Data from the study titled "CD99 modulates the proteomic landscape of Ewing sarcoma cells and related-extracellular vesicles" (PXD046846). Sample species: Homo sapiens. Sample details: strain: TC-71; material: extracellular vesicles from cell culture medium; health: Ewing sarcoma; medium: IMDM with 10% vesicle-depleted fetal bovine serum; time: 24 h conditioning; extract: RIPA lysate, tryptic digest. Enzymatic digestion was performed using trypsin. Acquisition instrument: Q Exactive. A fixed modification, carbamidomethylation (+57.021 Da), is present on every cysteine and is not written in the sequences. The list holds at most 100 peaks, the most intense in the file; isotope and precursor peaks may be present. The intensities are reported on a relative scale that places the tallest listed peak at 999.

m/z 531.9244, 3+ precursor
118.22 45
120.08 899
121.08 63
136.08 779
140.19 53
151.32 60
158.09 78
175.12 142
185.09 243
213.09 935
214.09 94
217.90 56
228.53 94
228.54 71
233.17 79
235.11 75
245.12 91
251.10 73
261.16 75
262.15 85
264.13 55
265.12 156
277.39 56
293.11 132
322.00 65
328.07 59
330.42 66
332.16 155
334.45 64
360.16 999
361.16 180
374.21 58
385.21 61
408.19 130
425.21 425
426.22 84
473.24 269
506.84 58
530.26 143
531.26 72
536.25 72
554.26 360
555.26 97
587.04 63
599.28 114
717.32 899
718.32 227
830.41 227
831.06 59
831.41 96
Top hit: [+26.0157]-DAFLGSFLYEYSR [probable, 90%]
Modifications: an acetaldehyde adduct on the N-terminus
Theoretical neutral mass: 1592.7511 Da
Backbone bonds with an ion: 10 of 12
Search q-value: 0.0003
Source protein: Albumin (ALB, P02769)
Protein positions: 347-359
Species: Bos taurus
Residues whose order the peaks leave open: D1-A2, S6-F7
Fragment assignments: 120.08 imm. F; 121.08 imm. F iso1; 136.08 imm. Y; 158.09 y1-NH3; 175.12 y1; 185.09 a2; 213.09 b2; 214.09 b2 iso1; 233.17 internal FL-CO; 235.11 internal SF; 245.12 y2-NH3; 251.10 internal YS; 261.16 internal FL; 262.15 y2; 265.12 internal YE-CO; 293.11 internal YE; 332.16 a3; 360.16 b3; 361.16 b3 iso1; 408.19 y3-NH3; 425.21 y3; 426.22 y3 iso1; 473.24 b4; 530.26 b5; 531.26 b5 iso1; 536.25 y4-H2O; 554.26 y4; 555.26 y4 iso1; 599.28 b6-H2O; 717.32 y5; 718.32 y5 iso1; 830.41 y6; 831.41 y6 iso1